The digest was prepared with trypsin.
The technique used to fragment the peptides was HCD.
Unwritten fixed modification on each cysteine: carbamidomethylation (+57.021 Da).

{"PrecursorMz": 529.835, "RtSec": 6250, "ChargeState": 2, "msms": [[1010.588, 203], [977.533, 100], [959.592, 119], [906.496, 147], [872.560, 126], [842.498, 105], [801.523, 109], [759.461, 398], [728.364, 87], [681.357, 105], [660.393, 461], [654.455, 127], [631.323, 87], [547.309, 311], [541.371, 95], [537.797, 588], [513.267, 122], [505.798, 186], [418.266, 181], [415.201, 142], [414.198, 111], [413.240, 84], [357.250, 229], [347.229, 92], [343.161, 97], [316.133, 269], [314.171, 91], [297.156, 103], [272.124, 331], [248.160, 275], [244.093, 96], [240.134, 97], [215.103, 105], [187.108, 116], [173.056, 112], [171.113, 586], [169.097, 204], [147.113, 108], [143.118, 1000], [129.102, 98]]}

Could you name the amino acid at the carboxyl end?
Lysine, i.e. K.

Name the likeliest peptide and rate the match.
- VSAFLALPLK [99%]

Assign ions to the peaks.
y3 (357.25) | b2-H2O (169.10) | y6 (654.46) | y8 (872.56) | y9 (959.59) | b2 (187.11) | y7 (801.52) | y1 (147.11) | y1-H2O (129.10) | b3-H2O (240.13) | y5 (541.37)
Apparently also in the isolation window: AVVDGAPAM(ox)VLEAVTK/3 at m/z 529.62, with b2 (171.11) | y2 (248.16) | y3 (347.23) | y4 (418.27) | b6 (513.27) | y5 (547.31) | y6 (660.39) | b8 (681.36) | y7 (759.46) | y8 (906.50) | y9 (977.53)